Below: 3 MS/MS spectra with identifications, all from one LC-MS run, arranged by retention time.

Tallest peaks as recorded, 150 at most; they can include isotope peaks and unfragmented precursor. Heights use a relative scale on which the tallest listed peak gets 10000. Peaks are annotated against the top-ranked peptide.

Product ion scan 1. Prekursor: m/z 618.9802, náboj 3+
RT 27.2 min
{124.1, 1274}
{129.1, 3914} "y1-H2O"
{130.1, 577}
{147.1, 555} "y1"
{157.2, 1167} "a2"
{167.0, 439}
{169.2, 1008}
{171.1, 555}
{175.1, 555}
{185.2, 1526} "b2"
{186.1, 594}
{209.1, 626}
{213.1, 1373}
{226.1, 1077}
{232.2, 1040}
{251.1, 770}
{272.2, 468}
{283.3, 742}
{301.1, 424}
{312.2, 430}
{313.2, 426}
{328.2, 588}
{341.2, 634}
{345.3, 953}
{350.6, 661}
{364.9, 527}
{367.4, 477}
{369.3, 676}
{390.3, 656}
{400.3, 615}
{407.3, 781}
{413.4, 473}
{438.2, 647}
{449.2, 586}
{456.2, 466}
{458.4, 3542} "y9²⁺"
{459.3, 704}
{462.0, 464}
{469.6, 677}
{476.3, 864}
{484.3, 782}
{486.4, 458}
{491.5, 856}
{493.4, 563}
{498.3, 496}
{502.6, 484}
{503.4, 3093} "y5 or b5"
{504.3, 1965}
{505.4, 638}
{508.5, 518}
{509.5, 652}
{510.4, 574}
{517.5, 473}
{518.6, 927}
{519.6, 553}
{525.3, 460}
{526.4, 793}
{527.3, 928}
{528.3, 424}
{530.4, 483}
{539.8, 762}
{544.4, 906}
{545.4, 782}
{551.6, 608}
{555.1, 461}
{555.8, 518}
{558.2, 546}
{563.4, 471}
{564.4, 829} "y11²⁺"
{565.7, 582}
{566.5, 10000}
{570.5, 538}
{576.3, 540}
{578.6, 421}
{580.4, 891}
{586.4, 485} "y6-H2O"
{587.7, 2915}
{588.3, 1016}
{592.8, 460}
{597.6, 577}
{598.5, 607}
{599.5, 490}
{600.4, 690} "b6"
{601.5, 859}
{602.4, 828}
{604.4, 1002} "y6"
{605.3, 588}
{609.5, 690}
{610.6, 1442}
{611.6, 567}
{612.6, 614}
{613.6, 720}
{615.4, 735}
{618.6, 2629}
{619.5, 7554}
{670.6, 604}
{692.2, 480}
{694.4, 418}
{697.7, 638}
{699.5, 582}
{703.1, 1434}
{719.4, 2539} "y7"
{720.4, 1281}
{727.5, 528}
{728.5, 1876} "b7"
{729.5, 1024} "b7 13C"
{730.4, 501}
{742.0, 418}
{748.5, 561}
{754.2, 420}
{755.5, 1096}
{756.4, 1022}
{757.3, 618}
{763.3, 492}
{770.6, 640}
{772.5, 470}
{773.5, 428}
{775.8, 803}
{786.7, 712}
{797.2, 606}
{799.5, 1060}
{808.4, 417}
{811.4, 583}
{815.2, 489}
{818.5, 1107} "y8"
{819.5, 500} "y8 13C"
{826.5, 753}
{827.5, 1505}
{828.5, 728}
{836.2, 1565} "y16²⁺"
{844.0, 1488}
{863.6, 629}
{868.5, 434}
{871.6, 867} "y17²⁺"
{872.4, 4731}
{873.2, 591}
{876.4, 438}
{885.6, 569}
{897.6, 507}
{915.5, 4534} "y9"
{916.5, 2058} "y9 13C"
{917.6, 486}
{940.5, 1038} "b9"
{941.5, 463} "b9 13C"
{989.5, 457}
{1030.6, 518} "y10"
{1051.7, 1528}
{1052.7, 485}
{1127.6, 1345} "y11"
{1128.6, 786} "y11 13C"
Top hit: IACKSPQPDPVDTPASTK
How sure: 90%
Taxon: Homo sapiens

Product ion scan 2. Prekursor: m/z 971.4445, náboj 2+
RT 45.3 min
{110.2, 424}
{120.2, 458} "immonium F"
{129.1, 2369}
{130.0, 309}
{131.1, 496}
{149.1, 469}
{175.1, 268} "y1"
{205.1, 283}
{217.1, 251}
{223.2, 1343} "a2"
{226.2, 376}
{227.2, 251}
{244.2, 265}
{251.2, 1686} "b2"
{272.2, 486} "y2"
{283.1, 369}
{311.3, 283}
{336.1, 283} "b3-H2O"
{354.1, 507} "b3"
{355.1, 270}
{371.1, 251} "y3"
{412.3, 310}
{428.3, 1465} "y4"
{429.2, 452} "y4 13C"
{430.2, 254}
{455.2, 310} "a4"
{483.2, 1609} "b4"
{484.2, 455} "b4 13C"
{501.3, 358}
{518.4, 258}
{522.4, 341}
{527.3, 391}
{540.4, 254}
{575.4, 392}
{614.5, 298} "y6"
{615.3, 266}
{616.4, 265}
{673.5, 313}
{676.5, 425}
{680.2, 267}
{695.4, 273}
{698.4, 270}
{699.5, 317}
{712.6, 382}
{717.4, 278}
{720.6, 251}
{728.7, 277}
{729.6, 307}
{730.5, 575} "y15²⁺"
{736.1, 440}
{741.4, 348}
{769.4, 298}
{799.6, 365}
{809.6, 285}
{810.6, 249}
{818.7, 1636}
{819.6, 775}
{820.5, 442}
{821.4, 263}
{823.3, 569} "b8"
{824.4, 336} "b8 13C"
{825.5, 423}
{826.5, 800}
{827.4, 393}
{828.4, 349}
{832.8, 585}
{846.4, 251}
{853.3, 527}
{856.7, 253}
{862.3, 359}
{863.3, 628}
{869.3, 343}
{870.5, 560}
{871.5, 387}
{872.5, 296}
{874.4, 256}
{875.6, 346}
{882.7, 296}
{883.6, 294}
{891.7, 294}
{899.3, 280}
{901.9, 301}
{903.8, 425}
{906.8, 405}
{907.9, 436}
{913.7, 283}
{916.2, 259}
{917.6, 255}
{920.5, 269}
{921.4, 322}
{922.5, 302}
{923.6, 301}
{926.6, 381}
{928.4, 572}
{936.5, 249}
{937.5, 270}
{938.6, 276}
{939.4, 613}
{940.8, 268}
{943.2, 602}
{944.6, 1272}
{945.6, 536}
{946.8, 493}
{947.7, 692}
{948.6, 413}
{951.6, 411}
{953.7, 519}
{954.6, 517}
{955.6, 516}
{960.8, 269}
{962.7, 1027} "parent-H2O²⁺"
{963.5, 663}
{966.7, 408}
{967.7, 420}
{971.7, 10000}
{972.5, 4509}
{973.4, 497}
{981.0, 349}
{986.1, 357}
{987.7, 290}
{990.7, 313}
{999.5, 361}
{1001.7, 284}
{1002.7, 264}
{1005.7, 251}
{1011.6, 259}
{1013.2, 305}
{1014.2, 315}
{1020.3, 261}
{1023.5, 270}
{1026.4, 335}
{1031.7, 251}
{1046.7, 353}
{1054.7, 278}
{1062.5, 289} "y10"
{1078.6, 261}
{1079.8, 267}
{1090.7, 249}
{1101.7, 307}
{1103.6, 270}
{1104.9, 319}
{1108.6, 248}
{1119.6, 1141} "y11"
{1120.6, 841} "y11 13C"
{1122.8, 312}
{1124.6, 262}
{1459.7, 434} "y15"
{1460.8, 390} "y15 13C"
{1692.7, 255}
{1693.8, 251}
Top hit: HLCEPGADGAETFADGVPR
How sure: 90%

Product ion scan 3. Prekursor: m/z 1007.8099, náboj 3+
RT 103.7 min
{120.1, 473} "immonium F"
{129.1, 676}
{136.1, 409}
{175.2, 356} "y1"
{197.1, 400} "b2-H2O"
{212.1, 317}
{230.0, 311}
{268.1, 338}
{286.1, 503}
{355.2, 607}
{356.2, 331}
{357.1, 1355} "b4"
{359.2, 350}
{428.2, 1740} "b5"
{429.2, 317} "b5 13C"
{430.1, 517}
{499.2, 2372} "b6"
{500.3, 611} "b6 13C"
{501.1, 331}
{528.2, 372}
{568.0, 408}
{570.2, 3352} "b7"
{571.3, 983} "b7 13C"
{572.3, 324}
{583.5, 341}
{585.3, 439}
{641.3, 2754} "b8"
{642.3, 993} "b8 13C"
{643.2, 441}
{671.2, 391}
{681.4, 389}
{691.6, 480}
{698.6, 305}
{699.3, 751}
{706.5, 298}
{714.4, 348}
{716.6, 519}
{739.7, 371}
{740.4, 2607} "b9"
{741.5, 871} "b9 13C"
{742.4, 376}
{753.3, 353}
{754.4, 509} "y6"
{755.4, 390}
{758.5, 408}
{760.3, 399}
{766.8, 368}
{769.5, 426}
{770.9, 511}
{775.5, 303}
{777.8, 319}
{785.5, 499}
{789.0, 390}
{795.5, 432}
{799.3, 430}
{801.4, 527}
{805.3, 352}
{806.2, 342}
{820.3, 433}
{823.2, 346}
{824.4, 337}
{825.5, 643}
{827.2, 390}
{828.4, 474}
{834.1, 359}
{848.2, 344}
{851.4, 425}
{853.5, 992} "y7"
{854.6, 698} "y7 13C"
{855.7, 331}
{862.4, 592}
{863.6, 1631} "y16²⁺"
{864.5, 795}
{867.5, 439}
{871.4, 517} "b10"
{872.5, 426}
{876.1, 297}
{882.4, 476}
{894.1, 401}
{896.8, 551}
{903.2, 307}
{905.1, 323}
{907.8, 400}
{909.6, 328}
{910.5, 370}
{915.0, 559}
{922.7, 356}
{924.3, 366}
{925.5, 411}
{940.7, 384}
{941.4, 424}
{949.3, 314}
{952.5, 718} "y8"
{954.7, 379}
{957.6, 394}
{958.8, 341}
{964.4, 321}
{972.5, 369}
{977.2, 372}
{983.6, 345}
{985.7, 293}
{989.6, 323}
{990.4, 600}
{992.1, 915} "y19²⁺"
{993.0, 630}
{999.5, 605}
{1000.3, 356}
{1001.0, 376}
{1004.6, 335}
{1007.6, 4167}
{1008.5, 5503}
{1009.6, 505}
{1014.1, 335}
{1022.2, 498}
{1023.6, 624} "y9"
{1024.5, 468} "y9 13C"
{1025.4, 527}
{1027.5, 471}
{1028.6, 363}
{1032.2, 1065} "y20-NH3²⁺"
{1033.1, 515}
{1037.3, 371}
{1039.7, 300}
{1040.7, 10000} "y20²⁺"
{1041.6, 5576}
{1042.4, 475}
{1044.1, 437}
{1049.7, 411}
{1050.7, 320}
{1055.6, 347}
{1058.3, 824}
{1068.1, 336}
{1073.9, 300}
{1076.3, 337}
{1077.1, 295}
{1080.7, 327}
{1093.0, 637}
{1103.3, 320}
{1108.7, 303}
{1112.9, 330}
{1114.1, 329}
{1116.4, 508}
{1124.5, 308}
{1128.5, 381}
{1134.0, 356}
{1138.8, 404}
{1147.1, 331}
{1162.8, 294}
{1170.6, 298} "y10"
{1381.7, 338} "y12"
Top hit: [+42.0106]-ATAAAAAAVMAPPGCPGSCPNFAVVCSFLER
How sure: 90%
Taxon: Homo sapiens

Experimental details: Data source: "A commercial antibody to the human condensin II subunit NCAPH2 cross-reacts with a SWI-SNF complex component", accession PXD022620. The origin of the sample is Homo sapiens. Proteolysis: trypsin. Frag. method: HCD. The fragment scans are low resolution (about ±0.5 m/z).